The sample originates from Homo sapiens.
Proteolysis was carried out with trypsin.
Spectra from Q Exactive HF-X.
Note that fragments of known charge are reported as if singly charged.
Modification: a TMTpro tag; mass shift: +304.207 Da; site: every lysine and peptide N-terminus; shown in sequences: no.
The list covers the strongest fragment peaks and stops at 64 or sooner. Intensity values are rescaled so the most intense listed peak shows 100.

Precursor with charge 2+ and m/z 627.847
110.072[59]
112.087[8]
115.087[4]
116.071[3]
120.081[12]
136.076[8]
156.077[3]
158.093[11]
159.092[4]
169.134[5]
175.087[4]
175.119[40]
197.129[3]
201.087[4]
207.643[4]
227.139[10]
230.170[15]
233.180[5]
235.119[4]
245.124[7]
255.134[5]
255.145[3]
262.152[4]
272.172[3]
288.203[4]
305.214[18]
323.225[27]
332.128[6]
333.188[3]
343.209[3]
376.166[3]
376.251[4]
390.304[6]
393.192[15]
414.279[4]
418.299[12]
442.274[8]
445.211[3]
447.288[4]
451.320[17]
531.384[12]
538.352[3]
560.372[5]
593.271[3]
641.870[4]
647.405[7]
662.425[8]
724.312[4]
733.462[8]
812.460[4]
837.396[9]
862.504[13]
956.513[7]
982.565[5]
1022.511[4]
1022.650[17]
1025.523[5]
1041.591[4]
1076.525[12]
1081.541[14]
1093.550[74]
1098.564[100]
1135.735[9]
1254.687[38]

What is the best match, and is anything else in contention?
LLMAEMSR
Match confidence: 99%

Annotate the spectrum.
112.087 is imm(R-NH3), 158.093 is y1-NH3, 175.119 is y1, 245.124 is y2-NH3, 262.152 is y2, 305.214 is whole tag, 332.128 is int MAE, 376.166 is y3-NH3, 390.304 is a1, 393.192 is y3, 418.299 is b1, 445.211 is int LMAE, 531.384 is b2, 593.271 is y5, 662.425 is b3, 724.312 is y6, 733.462 is b4, 837.396 is y7, 862.504 is b5, 1254.687 is parent

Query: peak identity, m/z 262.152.
m/z 262.152 is labelled y2, which refers to the last 2 residues (SR), charge 1+.

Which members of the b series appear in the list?
b1, b2, b3, b4 and b5.